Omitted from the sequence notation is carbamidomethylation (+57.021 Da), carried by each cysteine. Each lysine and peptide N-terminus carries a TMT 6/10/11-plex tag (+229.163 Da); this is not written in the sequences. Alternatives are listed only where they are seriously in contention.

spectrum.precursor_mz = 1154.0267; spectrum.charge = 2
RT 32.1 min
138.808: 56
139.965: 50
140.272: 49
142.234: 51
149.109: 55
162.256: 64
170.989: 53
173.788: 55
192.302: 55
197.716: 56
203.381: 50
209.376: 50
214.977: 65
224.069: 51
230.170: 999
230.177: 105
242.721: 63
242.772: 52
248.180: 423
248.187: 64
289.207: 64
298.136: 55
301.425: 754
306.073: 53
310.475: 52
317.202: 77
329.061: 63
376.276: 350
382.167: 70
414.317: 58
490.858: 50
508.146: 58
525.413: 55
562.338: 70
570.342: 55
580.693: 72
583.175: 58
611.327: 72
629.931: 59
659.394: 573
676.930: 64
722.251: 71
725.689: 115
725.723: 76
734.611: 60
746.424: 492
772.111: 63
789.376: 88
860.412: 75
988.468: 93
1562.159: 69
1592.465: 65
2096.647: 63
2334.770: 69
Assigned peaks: intact tag at 230.170, a1 at 289.207, b1 at 317.202, y1 at 376.276, y3 at 562.338, y4 at 659.394, y5 at 746.424, b5-CH4SO at 789.376, b6-CH4SO at 860.412, b7-CH4SO at 988.468
Assignment: SM(ox)CQTAQSFCDSPGEK
ID confidence: 90%
Mods: oxidation on M2; Molecular formula: C88[13C]8H153N23[15N]2O34S3; Error: +0.2 ppm; Source protein: Vacuolar protein sorting-associated protein 51 homolog (Vps51, Q3UVL4); Protein positions: 500-515; Organism: Mus musculus; Neutral mass: 2306.039 Da

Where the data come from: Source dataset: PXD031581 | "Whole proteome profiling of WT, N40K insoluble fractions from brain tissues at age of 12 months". The sample was obtained from Mus musculus. Sample conditions: run type: fraction series; material: hippocampus; time: 12 months of age; extract: RIPA-insoluble fraction (8 M urea, 2% SDS); tmt mix: wild type and N40K transgenic; fraction: 29. The sample was digested using trypsin. Acquisition details: instrument Q Exactive HF, fragmentation HCD.